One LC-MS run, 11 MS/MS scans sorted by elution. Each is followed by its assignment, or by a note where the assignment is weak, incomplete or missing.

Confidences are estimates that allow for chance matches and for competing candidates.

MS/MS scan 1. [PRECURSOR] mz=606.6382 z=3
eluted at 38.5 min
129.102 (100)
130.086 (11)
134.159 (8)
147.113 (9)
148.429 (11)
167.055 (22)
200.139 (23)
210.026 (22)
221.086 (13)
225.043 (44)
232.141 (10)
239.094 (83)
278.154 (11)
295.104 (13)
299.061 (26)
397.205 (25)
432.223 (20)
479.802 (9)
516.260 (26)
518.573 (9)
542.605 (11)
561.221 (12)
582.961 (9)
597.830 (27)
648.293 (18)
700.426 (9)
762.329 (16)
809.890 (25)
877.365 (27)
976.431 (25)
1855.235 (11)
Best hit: AKN(deam)GKTIQVDNTDAEGR
Confidence in the match: good, 85%
Ions assigned: b2 at 200.139, y2 at 232.141, y4 at 432.223, y16+++ at 582.961, y6 at 648.293, y7 at 762.329, y15++ at 809.890, y8 at 877.365, y9 at 976.431

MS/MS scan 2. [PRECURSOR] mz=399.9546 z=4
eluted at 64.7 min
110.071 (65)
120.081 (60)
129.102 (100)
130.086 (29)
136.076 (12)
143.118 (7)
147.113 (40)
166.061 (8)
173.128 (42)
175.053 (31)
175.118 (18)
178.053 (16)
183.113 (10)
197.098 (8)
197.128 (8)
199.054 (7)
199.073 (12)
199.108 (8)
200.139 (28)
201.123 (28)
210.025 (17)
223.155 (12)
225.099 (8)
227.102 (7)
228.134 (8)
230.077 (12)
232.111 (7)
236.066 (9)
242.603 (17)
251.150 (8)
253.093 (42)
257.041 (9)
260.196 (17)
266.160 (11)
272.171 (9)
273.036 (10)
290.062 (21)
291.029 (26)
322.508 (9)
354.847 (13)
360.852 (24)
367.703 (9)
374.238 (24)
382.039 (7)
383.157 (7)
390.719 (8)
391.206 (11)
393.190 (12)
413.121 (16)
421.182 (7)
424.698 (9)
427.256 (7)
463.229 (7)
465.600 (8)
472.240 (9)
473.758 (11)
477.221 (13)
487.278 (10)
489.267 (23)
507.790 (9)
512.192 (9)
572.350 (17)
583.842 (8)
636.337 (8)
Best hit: DHC(cam)VAHKLFN(deam)NLK
Confidence in the match: good, 90%
Lower-ranked matches: DHC(cam)VAHKLFNN(deam)LK [speculative, 10%]
Too few site-determining ions to place the modification firmly.
Ions assigned, assuming the first: Imm-H at 110.071, Imm-F at 120.081, y1-H2O at 129.102, y1-NH3 at 130.086, y1 at 147.113, a2 at 225.099, b2 at 253.093, y2 at 260.196, y3 at 374.238, b3 at 413.121, b7++ at 424.698, y4-NH3 at 472.240, y4 at 489.267, y8++ at 507.790, b4 at 512.192, y5 at 636.337

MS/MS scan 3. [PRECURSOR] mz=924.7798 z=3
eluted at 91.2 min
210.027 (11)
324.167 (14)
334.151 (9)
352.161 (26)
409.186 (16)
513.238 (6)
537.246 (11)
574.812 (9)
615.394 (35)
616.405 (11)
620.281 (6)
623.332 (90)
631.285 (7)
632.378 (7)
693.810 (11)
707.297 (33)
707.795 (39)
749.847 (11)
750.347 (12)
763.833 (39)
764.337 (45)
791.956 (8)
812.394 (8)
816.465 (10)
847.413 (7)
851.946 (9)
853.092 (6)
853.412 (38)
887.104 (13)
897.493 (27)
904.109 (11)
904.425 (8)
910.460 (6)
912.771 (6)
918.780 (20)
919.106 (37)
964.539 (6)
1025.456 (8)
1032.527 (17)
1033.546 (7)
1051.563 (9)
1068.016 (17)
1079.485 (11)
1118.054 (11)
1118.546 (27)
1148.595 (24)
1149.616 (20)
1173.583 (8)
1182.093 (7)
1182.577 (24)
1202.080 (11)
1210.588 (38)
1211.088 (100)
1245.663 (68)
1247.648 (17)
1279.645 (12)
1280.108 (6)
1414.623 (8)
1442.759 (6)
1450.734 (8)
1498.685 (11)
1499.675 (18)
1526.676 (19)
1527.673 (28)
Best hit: not identified

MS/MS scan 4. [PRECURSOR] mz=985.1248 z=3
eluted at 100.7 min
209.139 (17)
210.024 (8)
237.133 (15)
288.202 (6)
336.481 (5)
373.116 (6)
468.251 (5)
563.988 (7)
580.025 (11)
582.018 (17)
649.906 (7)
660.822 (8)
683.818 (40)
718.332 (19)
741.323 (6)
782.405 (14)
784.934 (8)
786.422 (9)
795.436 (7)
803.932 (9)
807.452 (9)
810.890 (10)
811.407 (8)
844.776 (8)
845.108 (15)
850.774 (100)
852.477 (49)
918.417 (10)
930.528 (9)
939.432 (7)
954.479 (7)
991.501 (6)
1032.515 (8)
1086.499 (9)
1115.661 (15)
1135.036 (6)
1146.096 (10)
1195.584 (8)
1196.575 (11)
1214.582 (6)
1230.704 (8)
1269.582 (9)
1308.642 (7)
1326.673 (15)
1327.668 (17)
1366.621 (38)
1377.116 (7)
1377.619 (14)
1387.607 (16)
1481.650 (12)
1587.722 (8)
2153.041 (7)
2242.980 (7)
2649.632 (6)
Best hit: AKPEGALQNNDGLYDPDC(cam)DESGLFKAK picked at isotope +1
Confidence in the match: speculative, 30%
Lower-ranked matches: AKPEGALQNN(deam)DGLYDPDC(cam)DESGLFKAK [speculative, 20%]; AKPEGALQN(deam)NDGLYDPDC(cam)DESGLFKAK [speculative, 20%]
Ions assigned, assuming the first: y12++ at 683.818, y13++ at 741.323, b8 at 795.436, y25+++ at 918.417, b12 at 1195.584, y11 at 1269.582, b13 at 1308.642, y12 at 1366.621, y25++ at 1377.116, y25++ isotope at 1377.619, y13 at 1481.650

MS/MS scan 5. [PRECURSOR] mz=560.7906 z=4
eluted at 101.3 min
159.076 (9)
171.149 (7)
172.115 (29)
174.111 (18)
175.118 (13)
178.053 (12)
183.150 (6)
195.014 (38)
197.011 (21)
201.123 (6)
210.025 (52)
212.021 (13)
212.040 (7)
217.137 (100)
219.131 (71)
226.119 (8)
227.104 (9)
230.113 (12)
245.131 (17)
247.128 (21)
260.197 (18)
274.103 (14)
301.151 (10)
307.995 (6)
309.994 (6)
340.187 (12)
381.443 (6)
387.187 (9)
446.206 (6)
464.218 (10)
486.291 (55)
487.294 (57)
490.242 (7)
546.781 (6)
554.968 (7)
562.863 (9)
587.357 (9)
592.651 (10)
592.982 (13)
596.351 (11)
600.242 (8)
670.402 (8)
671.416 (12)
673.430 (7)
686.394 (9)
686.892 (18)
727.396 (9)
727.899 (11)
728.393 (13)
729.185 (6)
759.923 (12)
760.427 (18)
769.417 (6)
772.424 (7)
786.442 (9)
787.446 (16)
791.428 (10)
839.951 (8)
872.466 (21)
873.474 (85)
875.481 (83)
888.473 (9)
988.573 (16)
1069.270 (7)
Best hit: TGAAYPC(cam)FC(cam)SPQRLELLKK picked at isotope +1
Confidence in the match: good, 90%
Ions assigned: b2 at 159.076, b3 at 230.113, b4 at 301.151, b5-H2O at 446.206, b5 at 464.218, y9++ at 562.863, y14+++ at 592.651, y14+++ isotope at 592.982, y11++ at 686.394, y11++ isotope at 686.892, y12++ at 759.923, y12++ isotope at 760.427, y13++ at 839.951, y14++ at 888.473

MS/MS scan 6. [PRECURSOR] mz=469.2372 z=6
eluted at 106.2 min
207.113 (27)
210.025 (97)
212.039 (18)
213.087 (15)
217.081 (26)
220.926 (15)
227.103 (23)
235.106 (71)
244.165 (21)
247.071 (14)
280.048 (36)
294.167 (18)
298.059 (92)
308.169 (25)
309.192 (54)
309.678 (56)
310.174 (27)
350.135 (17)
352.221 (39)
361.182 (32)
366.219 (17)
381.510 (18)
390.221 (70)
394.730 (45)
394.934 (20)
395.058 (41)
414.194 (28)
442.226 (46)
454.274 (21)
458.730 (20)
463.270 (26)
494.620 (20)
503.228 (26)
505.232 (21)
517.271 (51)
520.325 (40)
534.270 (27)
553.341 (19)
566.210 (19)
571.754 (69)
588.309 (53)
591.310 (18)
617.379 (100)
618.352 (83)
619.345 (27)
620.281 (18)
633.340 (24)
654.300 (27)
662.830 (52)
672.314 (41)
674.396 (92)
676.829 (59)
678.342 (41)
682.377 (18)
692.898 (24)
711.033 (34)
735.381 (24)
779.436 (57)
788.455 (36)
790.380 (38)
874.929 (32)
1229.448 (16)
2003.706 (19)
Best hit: SEDFSLPAYMDRRDHPLPEVAHVK picked at isotope +1
Confidence in the match: good, 90%
Ions assigned: b2 at 217.081, y7++ at 390.221, y4 at 454.274, y5 at 553.341, b5 at 566.210, y6 at 682.377, y18+++ at 711.033, y7 at 779.436

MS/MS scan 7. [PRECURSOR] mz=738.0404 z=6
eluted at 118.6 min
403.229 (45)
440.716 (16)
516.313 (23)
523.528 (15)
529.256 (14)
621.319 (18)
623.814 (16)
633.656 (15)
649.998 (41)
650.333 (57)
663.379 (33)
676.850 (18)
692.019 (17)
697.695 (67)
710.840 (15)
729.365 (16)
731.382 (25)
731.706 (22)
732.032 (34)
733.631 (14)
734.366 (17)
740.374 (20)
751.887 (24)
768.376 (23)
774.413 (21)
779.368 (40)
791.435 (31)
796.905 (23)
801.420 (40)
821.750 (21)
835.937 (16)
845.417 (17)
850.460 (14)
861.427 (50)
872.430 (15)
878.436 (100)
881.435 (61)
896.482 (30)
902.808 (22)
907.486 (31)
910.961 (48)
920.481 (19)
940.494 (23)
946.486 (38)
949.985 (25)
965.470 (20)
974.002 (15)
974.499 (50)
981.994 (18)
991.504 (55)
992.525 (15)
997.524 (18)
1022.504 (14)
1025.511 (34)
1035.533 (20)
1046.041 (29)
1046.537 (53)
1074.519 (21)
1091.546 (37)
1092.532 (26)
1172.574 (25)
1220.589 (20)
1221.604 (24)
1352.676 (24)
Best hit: LVKAFQYVETHGEVC(cam)PANWTPDSPTIKPSPAASKEYFQK picked at isotope +2
Confidence in the match: good, 90%
Ions assigned: b11-NH3++ at 650.333, y12++ at 676.850, y19+++ at 697.695, y20+++ at 731.382, b13++ at 751.887, b14++ at 801.420, b15-H2O++ at 872.430, b15++ at 881.435, y16++ at 896.482, b17++ at 965.470, y18++ at 997.524, b18++ at 1022.504, y19++ at 1046.041, y19++ isotope at 1046.537, y12 at 1352.676

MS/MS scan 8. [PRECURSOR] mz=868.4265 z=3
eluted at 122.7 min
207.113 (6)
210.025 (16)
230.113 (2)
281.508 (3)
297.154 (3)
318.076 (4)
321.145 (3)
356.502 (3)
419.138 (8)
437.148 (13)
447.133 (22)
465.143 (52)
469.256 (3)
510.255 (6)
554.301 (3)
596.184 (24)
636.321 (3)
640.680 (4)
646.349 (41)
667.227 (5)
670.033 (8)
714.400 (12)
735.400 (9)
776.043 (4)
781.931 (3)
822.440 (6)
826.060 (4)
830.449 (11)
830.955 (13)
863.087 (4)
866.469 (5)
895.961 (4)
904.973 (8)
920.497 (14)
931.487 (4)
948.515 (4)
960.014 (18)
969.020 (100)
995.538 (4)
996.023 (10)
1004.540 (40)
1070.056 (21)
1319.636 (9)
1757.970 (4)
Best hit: C(pyrocam)SSFMAPPVTDLGELRRRPGDMK
Confidence in the match: tentative, 40%
Ions assigned: b3 at 318.076, a4 at 437.148, b4-H2O at 447.133, b4 at 465.143, int(PPVTD) at 510.255, b5 at 596.184, b6 at 667.227, y12++ at 714.400, y14++ at 822.440, y16++ at 920.497, y17-H2O++ at 960.014, y17++ at 969.020, y18-H2O++ at 995.538, y18-NH3++ at 996.023, y18++ at 1004.540, y19++ at 1070.056

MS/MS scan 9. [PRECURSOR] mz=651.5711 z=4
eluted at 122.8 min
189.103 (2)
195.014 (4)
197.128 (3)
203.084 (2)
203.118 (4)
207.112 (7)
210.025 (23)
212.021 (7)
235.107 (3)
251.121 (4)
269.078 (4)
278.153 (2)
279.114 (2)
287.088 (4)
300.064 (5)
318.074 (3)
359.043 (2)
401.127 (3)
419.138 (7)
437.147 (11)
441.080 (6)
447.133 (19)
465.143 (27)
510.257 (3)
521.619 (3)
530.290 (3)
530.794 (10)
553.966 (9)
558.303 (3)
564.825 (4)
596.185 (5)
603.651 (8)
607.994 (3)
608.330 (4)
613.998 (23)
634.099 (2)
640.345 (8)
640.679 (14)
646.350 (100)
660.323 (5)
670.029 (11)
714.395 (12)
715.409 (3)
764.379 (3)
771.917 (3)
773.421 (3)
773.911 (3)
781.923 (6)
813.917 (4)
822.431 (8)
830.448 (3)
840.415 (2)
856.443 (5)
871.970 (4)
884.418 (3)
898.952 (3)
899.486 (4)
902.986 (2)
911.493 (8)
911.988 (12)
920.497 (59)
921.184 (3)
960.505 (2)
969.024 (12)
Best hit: C(pyrocam)SSFMAPPVTDLGELRRRPGDMK
Confidence in the match: fair, 70%
Ions assigned: int(PV) at 197.128, int(MA) at 203.084, int(SF-CO) at 207.112, int(SF) at 235.107, int(FM-CO) at 251.121, y2 at 278.153, int(FM) at 279.114, b3-H2O at 300.064, b3 at 318.074, a4 at 437.147, b4-H2O at 447.133, b4 at 465.143, int(PPVTD) at 510.257, y9++ at 564.825, b5 at 596.185, y16+++ at 613.998, y17+++ at 646.350, y18+++ at 670.029, y12++ at 714.395, y13++ at 771.917, y14-NH3++ at 813.917, y14++ at 822.431, y15++ at 871.970, y16-H2O++ at 911.493, y16-NH3++ at 911.988, y16++ at 920.497, y17-NH3++ at 960.505, y17++ at 969.024

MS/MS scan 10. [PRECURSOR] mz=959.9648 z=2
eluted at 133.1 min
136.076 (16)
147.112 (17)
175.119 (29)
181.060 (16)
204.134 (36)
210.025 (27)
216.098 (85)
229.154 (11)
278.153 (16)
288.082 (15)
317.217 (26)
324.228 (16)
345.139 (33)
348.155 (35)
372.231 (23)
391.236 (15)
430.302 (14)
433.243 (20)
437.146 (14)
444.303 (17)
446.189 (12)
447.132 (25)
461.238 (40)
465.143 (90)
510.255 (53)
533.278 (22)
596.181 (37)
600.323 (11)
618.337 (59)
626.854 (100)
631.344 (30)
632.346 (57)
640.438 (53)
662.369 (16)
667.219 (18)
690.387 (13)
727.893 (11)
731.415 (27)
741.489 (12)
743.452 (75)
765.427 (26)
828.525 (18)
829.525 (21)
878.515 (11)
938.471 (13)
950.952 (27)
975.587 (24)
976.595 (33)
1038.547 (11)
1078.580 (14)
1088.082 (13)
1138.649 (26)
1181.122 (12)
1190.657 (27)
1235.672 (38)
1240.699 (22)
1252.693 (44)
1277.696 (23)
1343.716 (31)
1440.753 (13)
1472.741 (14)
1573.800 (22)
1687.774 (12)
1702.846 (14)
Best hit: C(pyrocam)SSFMAPPVTDLGELRR
Confidence in the match: speculative, 35%
Ions assigned: y1 at 175.119, a4 at 437.146, y3 at 444.303, b4-H2O at 447.132, b4 at 465.143, int(PPVTD) at 510.255, b5 at 596.181, y11-NH3++ at 618.337, y11++ at 626.854, y12++ at 662.369, b6 at 667.219, y13++ at 727.893, y6 at 743.452, precursor-H2O++ at 950.952, y11-NH3 at 1235.672, y11 at 1252.693

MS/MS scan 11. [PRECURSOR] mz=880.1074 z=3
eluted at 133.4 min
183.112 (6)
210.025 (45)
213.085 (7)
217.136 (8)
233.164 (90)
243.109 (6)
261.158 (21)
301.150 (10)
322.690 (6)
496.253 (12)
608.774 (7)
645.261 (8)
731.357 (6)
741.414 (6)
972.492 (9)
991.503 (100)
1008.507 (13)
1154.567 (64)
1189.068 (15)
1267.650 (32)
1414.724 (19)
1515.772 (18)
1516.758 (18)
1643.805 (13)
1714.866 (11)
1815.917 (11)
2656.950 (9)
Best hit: FISGSMAGATAQTFIYPMEVMKTR picked at isotope +1
Confidence in the match: good, 90%
Ions assigned: a2 at 233.164, b2 at 261.158, int(TAQ) at 301.150, y8++ at 496.253, y17++ at 972.492, y8 at 991.503, y9 at 1154.567, y22++ at 1189.068, y10 at 1267.650, y11 at 1414.724, y12 at 1515.772, y13 at 1643.805, y14 at 1714.866, y15 at 1815.917

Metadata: Organisms in this study: Homo sapiens and Mus musculus. The peptides result from digestion with trypsin. Instrument used: Q Exactive.